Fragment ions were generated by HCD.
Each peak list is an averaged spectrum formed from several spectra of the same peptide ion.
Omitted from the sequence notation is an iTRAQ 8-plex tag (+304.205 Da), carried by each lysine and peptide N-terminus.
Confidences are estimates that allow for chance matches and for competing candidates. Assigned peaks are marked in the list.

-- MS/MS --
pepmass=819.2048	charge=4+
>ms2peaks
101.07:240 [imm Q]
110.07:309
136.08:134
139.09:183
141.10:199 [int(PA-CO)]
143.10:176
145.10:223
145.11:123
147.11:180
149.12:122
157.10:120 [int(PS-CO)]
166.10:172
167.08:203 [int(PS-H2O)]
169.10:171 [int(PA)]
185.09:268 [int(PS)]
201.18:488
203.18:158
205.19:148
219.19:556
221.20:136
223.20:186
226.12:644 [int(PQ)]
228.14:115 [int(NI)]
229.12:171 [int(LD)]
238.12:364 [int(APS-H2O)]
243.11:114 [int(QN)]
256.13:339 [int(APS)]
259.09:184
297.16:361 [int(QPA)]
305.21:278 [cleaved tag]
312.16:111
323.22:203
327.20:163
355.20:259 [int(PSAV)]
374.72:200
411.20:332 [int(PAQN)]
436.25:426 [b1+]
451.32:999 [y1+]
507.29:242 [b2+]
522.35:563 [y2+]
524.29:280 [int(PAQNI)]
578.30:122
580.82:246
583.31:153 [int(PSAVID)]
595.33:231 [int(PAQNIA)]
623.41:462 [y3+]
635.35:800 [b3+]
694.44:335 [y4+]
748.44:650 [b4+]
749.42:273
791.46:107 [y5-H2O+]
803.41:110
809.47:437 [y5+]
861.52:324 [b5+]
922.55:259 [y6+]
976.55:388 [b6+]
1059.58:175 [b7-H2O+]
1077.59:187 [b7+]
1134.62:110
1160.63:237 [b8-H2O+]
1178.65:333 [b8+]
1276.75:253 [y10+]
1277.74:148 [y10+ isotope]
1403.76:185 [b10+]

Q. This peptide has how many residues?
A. The peptide has 26 residues.

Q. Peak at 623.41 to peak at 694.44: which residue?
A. A difference of 71.03 is observed; it matches alanine (A), residue mass 71.04.

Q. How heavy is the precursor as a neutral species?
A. 3272.790 Da, the result of (m/z minus 1.00728) times 4.

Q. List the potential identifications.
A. MAQILDTTPQPAQNIAPSAVIDATAK
Certainty: 99%
Alternative assignments: none

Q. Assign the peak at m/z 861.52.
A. m/z 861.52: b5+, the first 5 residues (MAQIL), charge 1+.